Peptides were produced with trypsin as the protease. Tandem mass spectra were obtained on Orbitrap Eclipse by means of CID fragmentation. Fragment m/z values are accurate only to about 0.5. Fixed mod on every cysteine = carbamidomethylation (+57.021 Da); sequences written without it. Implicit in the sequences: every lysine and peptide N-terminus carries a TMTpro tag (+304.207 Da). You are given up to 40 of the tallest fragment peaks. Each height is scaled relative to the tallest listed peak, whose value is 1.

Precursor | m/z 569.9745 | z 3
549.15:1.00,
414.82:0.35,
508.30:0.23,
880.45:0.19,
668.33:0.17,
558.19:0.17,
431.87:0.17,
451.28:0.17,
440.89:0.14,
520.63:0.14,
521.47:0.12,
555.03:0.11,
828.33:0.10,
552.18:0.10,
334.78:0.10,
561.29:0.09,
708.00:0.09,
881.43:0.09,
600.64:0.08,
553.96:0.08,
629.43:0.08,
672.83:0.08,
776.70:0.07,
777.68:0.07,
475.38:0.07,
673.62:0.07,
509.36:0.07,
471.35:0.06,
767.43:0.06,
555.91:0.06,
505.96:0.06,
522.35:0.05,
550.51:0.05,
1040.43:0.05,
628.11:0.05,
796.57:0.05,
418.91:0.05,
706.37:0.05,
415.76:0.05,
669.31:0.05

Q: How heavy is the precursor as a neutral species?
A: That works out to 1706.902 Da: (m/z − 1.00728) × 3.

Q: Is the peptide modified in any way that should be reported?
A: Yes (oxidation on M1).

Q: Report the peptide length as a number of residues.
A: Number of residues: 9.

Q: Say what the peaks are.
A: 334.78 [y_3++], 414.82 [y_4++], 431.87 [b_5-H2O++], 440.89 [b_5++], 451.28 [y_1+], 471.35 [y_5++], 508.30 [y_2+], 509.36 [y_2+ 13C], 520.63 [b_6++], 600.64 [b_7++], 629.43 [b_8++], 668.33 [y_3+], 669.31 [y_3+ 13C], 767.43 [b_4+], 828.33 [y_4+], 880.45 [b_5+], 881.43 [b_5+ 13C], 1040.43 [b_6+]

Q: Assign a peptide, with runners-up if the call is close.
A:
* M(ox)LTTICCGK - 99%

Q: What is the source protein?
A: Rhodopsin (RHO, P08100), residues 317 to 325.

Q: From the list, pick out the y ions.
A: y1, y2, y3, y4 and y5.

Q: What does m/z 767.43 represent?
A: The peak at m/z 767.43 comes from b_4+, that is, the first 4 residues (MLTT), charge 1+.

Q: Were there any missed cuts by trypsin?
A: No site was missed.